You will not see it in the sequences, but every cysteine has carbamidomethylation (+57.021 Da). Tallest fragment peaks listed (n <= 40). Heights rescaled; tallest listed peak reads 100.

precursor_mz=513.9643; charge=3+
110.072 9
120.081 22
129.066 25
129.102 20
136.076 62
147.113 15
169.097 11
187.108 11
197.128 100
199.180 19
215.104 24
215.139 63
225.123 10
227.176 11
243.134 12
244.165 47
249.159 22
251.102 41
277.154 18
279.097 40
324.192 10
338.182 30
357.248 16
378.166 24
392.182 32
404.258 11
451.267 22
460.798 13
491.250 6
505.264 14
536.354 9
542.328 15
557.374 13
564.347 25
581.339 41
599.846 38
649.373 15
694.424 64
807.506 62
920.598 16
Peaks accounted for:
147.113 → y1 +K
244.165 → y2 +P
357.248 → y3 +L
581.339 → y5 +SH
694.424 → y6 +L
807.506 → y7 +L
404.258 → y7(2+)
920.598 → y8 +L
460.798 → y8(2+)
542.328 → y9(2+) +Y
599.846 → y10(2+) +D
649.373 → y11(2+) +V
243.134 → b2 +EI
129.102 → y1-18
225.123 → b2-18
324.192 → b3-18
215.139 → a2
187.108 → int. VD-28
199.180 → int. LL-28
215.104 → int. VD
227.176 → int. LL
249.159 → int. YL-28
251.102 → int. DY-28
277.154 → int. YL
279.097 → int. DY
338.182 → int. LSH
378.166 → int. VDY
392.182 → int. DYL
451.267 → int. LLSH
491.250 → int. IVDY
505.264 → int. DYLL
110.072 → imm H
136.076 → imm Y
Match: EIVDYLLLSHLPK [99%]
Formula: C73H118N16O20 | Monoisotopic mass: 1538.8708 Da | Intensity explained: 81% | Backbone bonds with an ion: 10 of 12 | Observed mass: 1538.871 Da | Order taken from the database: E1-I2, S9-H10

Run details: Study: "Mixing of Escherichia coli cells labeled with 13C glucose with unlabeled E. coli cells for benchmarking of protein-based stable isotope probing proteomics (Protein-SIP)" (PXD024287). The sample analysed here came from Escherichia coli. SDT lysis at 95 °C, FASP tryptic digestion; 400 ng peptides on a C18 precolumn and 50 cm PepMap C18 EASY-Spray column, 140 min gradient, Q Exactive Plus, MS1 resolution 70,000. Conditions of this sample: strain: K-12; material: cell pellet; medium: M9 minimal medium with glucose. Proteolysis: trypsin. The fragmentation method was HCD, and the measurements were made on Q Exactive Plus.